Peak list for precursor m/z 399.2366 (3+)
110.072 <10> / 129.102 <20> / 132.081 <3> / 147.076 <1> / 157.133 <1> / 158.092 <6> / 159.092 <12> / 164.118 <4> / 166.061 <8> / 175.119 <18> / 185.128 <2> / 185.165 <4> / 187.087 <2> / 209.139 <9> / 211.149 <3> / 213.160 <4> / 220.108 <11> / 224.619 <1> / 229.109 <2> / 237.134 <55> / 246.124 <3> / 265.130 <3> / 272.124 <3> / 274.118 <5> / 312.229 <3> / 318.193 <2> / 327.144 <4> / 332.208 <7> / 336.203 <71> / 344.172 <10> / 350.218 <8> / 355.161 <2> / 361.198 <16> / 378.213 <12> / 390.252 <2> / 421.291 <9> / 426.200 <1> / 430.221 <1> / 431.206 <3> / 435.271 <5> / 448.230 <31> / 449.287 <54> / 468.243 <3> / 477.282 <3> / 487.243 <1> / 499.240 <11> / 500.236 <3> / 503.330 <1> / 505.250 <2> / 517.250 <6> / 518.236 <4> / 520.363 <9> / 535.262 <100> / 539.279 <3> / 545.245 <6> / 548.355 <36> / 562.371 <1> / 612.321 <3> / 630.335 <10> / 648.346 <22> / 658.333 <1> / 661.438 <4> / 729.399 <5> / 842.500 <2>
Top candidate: VHVLVLSSWR, probability 0.99
Modified residues: none | Molecular formula: C56H90N16O13 | Measured neutral mass: 1194.688 Da | Residues whose order the peaks leave open: V1-H2
Peak assignments: 535.262 y4 | 336.203 b3 | 237.134 b2 | 449.287 b4 | 548.355 b5 | 448.230 y3 | 648.346 y5 | 175.119 y1 | 361.198 y2 | 159.092 imm. W | 110.072 imm. H | 630.335 y5-H2O | 344.172 y2-NH3 | 209.139 a2 | 520.363 a5 | 421.291 a4 | 350.218 int. HVL | 517.250 y4-H2O | 158.092 y1-NH3 | 274.118 int. SW | 729.399 y6-H2O | 185.165 int. VL-CO | 518.236 y4-NH3 | 213.160 int. VL | 661.438 b6 | 246.124 int. SW-CO | 312.229 int. VLV | 431.206 y3-NH3 | 318.193 b3-H2O | 430.221 y3-H2O | 224.619 y3++

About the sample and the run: The sample is from Homo sapiens. Enzyme: trypsin. Fragmentation method: HCD.